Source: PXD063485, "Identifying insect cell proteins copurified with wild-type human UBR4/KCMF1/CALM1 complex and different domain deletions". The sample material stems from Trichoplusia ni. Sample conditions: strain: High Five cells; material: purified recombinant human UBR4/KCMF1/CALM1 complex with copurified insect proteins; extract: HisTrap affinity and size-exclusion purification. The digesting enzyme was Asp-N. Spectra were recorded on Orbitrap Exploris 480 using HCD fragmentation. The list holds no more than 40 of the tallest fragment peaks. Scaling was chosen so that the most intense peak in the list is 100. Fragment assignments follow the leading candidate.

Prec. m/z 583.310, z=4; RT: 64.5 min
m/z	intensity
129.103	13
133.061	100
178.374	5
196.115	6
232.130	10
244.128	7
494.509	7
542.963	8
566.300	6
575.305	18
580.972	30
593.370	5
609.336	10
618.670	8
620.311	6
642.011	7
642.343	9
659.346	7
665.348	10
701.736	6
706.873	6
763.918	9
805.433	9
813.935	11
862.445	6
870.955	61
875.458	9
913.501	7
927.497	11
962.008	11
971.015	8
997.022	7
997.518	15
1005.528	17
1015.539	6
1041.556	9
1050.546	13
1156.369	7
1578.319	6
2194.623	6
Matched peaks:
133.061  y1
232.130  y2
642.343  y12 2+
566.300  y15 3+
642.011  y17 3+
244.128  b2
706.873  b11 2+
813.935  b13 2+
542.963  b13 3+
870.955  b14 2+
580.972  b14 3+
927.497  b15 2+
618.670  b15 3+
971.015  b16 2+
805.433  b13-NH3 2+
862.445  b14-NH3 2+
962.008  b16-H2O 2+
1005.528  b17-H2O 2+
Peptide candidates:
1. DKYLNEKRDHLLTNLSSAVN, probability 98%
Elemental formula: C100H164N30O34
Monoisotopic mass: 2329.2026 Da
Explained intensity: 64%
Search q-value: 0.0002
Protein match: Perilipin-4-like isoform X1 (LOC113502218, A0A7E5WFK9)
Precursor neutral mass: 2329.211 Da